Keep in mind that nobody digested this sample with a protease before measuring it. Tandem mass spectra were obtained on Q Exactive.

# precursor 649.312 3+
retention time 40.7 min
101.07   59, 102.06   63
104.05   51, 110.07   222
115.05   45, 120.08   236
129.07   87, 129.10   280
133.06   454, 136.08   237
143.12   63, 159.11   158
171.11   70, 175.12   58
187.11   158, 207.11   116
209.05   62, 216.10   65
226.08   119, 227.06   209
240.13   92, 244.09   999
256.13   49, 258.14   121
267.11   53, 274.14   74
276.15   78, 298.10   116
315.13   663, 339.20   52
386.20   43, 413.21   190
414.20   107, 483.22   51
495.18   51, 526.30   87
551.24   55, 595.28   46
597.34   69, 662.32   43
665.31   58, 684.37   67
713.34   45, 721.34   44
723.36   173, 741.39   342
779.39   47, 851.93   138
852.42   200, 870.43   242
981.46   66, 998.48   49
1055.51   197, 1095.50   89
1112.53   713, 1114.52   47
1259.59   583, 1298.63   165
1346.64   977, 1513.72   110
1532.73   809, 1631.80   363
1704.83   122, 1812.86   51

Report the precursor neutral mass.
1944.914 Da, calculated as (m/z − 1.00728) × 3.

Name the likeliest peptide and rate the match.
DQAVSVSFGGQEGSALHEK (firm)

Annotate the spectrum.
y2+ 276.15 | y3+ 413.21 | y3++ 207.11 | y4+ 526.30 | y5+ 597.34 | y6+ 684.37 | y7+ 741.39 | y8+ 870.43 | y9+ 998.48 | y10+ 1055.51 | y11+ 1112.53 | y12+ 1259.59 | y13+ 1346.64 | y14++ 723.36 | y15+ 1532.73 | y16+ 1631.80 | y17++ 851.93 | b2+ 244.09 | b3+ 315.13 | b4+ 414.20 | y1-H2O+ 129.10 | y2-H2O+ 258.14 | y8-H2O+ 852.42 | y9-NH3+ 981.46 | y11-NH3+ 1095.50 | y13-NH3++ 665.31 | y18-H2O+ 1812.86 | b2-H2O+ 226.08 | b2-NH3+ 227.06 | b3-NH3+ 298.10 | b5-H2O+ 483.22 | a2+ 216.10 | a4+ 386.20 | int. GG 115.05 | int. AV-CO 143.12 | int. VS-CO 159.11 | int. AV 171.11 | int. VS 187.11 | int. SVS-H2O 256.13 | int. HE 267.11 | int. SVS 274.14 | immonium Q 101.07 | immonium E 102.06 | immonium H 110.07 | immonium F 120.08

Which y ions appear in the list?
y2, y3, y4, y5, y6, y7, y8, y9, y10, y11, y12, y13, y14, y15, y16 and y17.

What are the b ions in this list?
b2, b3 and b4.